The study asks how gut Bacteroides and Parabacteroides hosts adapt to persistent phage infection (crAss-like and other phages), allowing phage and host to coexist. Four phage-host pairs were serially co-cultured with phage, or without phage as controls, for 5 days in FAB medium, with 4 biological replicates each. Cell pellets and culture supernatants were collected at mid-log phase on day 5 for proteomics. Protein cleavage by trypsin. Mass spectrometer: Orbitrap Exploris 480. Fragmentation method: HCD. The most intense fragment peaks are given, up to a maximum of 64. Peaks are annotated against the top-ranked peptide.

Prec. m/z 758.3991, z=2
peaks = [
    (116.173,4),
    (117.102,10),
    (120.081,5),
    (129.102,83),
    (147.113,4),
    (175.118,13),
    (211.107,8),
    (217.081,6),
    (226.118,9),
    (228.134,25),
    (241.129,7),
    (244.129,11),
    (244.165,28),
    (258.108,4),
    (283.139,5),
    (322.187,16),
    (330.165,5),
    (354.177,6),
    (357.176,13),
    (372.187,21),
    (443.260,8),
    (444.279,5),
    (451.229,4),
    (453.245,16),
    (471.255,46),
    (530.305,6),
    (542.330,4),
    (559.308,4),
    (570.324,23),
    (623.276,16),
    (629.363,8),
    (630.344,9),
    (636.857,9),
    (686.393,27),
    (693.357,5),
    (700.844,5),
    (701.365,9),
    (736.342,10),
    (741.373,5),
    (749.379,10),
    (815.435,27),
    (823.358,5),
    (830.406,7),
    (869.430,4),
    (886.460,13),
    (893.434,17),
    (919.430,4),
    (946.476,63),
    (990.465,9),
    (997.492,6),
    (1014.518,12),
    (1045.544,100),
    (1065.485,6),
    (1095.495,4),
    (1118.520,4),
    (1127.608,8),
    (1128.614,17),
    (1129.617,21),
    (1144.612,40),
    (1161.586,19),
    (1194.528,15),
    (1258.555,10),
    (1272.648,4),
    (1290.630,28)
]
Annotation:
y1	175.12
y4	530.31
y6	686.39
y7	815.44
y8	946.48
y9	1045.54
y10	1144.61
y11++	636.86
b4	372.19
b5	471.26
b6	570.32
b7	701.37
b8	830.41
b4-H2O	354.18
b5-H2O	453.25
a5	443.26
a6	542.33
int DK	244.13
Top hit: AGDKVVMEGVQNLR 0.99
Error: -2.5 ppm | Matched intensity: 46% | Cleavages seen: 8 of 13 | Order not fixed by the main ion series: A1-D3, G9-V10, Q11-L13
Likely co-fragmented peptide: VQEFQQQADSLPK (2+, m/z 759.38): y1 147.11, b2 228.13, y2 244.17, b3 357.18, y4 444.28, y5 559.31, y6 630.34, y8 886.46, y9 1014.52, y10 1161.59, y11 1290.63